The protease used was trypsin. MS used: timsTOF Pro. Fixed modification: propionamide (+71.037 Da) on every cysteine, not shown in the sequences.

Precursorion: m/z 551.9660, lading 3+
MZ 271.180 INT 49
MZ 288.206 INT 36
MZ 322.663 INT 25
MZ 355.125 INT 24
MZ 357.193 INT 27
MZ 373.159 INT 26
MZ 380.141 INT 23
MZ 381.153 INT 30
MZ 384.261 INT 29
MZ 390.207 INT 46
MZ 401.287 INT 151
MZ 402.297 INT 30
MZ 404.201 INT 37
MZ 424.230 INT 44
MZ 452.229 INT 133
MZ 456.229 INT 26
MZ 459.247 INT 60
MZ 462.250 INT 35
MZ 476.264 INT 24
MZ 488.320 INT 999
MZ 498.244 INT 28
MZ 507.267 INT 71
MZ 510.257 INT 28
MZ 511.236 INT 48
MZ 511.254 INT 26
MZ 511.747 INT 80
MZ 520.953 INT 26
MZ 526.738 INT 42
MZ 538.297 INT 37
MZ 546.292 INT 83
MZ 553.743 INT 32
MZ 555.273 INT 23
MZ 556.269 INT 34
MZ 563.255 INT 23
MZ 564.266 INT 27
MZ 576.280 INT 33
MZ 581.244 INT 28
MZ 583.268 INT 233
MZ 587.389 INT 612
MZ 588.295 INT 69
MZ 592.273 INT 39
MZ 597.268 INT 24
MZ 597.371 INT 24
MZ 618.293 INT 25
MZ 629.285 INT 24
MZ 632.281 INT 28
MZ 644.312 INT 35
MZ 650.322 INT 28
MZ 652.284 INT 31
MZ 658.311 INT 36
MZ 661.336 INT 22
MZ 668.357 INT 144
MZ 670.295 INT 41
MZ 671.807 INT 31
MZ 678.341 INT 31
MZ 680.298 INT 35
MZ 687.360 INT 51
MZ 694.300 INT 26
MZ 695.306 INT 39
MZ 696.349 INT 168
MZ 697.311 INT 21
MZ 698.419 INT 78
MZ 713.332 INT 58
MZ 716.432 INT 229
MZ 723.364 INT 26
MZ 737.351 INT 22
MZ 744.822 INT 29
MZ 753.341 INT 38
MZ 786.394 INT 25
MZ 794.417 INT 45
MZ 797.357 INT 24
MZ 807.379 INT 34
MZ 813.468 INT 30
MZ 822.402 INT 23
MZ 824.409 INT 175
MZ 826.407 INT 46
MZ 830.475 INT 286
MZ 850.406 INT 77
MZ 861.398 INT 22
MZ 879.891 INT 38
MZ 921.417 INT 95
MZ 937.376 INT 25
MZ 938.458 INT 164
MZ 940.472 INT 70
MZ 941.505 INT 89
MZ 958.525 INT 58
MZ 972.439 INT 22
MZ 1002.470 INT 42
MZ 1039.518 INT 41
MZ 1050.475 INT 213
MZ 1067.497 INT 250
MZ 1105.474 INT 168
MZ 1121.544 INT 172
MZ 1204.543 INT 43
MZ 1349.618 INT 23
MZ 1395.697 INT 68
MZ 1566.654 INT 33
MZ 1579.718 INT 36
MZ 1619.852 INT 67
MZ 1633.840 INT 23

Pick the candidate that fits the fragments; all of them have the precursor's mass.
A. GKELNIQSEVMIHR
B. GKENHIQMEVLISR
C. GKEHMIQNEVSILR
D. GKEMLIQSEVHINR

Selected: C, GKEHMIQNEVSILR. Matches among the b and y ions: 0 for A, 6 for B, 13 for C and 0 for D.

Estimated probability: 0.99
Peak annotations: 488.320 y4; 587.389 y5; 830.475 y7; 1067.497 b9; 583.268 b5; 716.432 y6; 1050.475 b9-NH3; 824.409 b7; 696.349 b6; 938.458 b8; 401.287 y3; 668.357 a6; 452.229 b4; 921.417 b8-NH3; 941.505 y8-NH3; 546.292 p-NH3^3; 698.419 y6-H2O; 958.525 y8; 271.180 y2-NH3; 511.236 int(EHMI); 424.230 a4; 404.201 b7-NH3^2; 288.206 y2; 807.379 b7-NH3; 678.341 b6-H2O; 384.261 y3-NH3; 618.293 b11-H2O^2; 555.273 a5